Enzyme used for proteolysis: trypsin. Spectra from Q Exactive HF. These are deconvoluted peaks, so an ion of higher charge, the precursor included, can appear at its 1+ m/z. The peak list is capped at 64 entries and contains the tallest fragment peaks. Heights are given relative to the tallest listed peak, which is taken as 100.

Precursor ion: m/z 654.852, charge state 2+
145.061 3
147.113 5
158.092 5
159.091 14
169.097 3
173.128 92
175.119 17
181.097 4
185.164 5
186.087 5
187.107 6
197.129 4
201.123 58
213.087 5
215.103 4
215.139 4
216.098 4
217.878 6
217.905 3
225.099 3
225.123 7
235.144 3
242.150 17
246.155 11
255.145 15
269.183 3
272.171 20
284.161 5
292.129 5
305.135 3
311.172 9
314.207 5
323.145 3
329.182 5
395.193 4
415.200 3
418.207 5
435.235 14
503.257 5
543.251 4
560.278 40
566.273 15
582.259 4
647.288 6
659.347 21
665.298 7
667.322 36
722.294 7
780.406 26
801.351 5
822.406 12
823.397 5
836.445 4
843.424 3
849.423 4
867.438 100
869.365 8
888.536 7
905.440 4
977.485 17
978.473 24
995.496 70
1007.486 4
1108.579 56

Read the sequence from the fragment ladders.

Precursor neutral mass is 1307.689 Da (m/z 654.852, charge state 2+).

From a start of water plus a proton (19.018), the y ions read from the C-terminal end:
y1 175.119: +156.101 = R
y2 272.171: +97.052 = P
y3 435.235: +163.064 = Y
y4 566.273: +131.038 = M
y5 667.322: +101.049 = T
y6 780.406: +113.084 = L/I
y7 867.438: +87.032 = S
y8 995.496: +128.058 = Q
y9 1108.579: +113.083 = L/I
Final y -> MH+: 200.12 = a gap that could be L/I + S, or T + V

Here is the b series, read from the N-terminus and starting from a proton (1.007):
b2 201.123: +200.116 = a gap that could be L/I + S, or T + V
b3 314.207: +113.084 = L/I

Result: <gap 200.116>LQSLTMYPR, incomplete where a mass is shown. L is written for L/I.

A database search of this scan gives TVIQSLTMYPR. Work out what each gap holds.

200.116 Da is TV, whose residues add up to 200.116.
Total: 1307.691 Da calculated, 1307.689 Da from the precursor.

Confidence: confident, 99%
Annotated peaks: {"y7": 867.44, "a2": 173.13, "y8": 995.50, "b2": 201.12, "y9": 1108.58, "y5": 667.32, "y6": 780.41, "y8-17": 978.47, "y2": 272.17, "internal IQ": 242.15, "y1": 175.12, "y8-18": 977.49, "y4": 566.27, "y2-17": 255.15, "y3": 435.24, "internal IQS-18": 311.17, "y3-17": 418.21, "b3": 314.21, "internal IQS": 329.18, "y1-17": 158.09, "internal LT": 215.14, "internal LT-18": 197.13, "y7-18": 849.42, "internal QS": 216.10}